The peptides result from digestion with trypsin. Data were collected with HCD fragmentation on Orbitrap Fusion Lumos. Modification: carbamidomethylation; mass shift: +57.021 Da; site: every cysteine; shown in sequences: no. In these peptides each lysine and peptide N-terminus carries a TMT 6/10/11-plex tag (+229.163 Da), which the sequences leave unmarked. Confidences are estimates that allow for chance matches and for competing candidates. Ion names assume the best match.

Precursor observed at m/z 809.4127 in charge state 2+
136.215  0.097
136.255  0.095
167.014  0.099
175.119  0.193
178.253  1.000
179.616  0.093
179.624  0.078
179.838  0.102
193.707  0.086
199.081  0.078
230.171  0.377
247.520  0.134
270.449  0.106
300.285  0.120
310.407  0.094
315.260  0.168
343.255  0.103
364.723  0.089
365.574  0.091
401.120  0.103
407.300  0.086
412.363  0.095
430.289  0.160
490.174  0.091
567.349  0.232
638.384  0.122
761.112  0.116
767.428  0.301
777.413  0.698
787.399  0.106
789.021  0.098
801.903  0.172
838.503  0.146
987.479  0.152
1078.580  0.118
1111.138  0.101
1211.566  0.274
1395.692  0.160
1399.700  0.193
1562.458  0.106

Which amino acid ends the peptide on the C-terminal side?
R = arginine.

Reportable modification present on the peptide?
Yes, it carries oxidation on M7.

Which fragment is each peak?
175.12 -> y1; 343.26 -> b1; 430.29 -> b2; 567.35 -> b3; 638.38 -> b4; 767.43 -> b5; 787.40 -> y7-CH4SO; 987.48 -> y9-CH4SO; 1211.57 -> y11-CH4SO; 1078.58 -> b8-CH4SO; 315.26 -> a1; 777.41 -> parent-CH4SO^2+; 230.17 -> cleaved tag

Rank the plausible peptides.
LSHAEVM[Oxidation]ETAER (99%)